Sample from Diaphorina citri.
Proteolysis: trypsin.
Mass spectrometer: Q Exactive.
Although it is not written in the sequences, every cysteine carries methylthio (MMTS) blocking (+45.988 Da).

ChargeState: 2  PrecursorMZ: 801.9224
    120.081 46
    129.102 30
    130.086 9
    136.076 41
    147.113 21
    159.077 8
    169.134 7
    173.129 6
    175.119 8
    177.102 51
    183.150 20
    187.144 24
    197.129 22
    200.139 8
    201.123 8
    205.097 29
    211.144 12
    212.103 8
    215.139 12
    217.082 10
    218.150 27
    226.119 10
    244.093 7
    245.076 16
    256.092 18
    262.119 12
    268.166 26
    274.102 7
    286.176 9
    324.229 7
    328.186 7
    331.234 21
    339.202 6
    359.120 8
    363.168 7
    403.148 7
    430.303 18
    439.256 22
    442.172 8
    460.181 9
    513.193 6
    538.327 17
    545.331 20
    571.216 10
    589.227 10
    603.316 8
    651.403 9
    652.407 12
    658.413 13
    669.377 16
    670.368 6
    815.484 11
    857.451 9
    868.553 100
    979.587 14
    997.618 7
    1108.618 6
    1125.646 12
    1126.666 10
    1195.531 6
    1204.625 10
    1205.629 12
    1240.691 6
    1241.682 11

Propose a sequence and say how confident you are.
GFGTDEQPIIDVLAK (confidence 99%)

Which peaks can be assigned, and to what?
ion	m/z
F immonium	120.081
y(1)-H2O	129.102
y(1)-NH3	130.086
y(1)	147.113
internal-GT	159.077
a(2)	177.102
internal-PI-CO	183.150
y(2)-H2O	200.139
y(2)-NH3	201.123
b(2)	205.097
internal-PI	211.144
internal-TD	217.082
y(2)	218.150
internal-QP	226.119
internal-DE	245.076
internal-GTD-H2O	256.092
b(3)	262.119
internal-GTD	274.102
internal-PII	324.229
internal-IDV	328.186
y(3)	331.234
internal-QPI	339.202
b(4)	363.168
internal-GTDE	403.148
y(4)	430.303
internal-PIID	439.256
b(5)-H2O	460.181
internal-PIIDV	538.327
y(5)	545.331
b(6)-H2O	589.227
internal-PIIDVL	651.403
y(6)	658.413
y(8)	868.553
y(9)-NH3	979.587
y(10)-NH3	1108.618
y(10)	1125.646
y(11)	1240.691